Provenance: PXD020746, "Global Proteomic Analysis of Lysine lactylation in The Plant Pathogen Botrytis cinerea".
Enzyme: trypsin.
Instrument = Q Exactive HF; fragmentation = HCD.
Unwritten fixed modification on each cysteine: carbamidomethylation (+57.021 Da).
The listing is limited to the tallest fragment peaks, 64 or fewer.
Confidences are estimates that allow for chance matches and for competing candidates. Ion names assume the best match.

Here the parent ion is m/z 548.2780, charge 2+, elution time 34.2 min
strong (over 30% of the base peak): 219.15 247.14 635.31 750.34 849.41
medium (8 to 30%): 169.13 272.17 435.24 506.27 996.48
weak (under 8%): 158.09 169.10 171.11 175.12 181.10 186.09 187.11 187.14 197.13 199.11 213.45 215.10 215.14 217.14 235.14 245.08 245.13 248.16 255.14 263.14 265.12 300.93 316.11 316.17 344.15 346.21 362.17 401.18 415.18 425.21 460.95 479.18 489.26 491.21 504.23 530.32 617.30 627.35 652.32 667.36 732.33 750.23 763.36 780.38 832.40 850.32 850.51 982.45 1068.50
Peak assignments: 175.12: y(1) | 272.17: y(2) | 435.24: y(3) | 506.27: y(4) | 635.31: y(5) | 750.34: y(6) | 849.41: y(7) | 425.21: y(7)++ | 996.48: y(8) | 247.14: b(2) | 346.21: b(3) | 158.09: y(1)-NH3 | 255.14: y(2)-NH3 | 617.30: y(5)-H2O | 732.33: y(6)-H2O | 219.15: a(2) | 187.11: int(VD-CO) | 215.10: int(VD) | 245.08: int(DE) | 316.11: int(DEA) | 344.15: int(VDE) | 362.17: int(FVD) | 415.18: int(VDEA) | 479.18: int(DEAY) | 491.21: int(FVDE)
Proposed peptides:
#1 VFVDEAYPR	0.99
Share of listed intensity explained: 86%
Bonds covered: 8 of 8
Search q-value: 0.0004
Observed mass: 1094.541 Da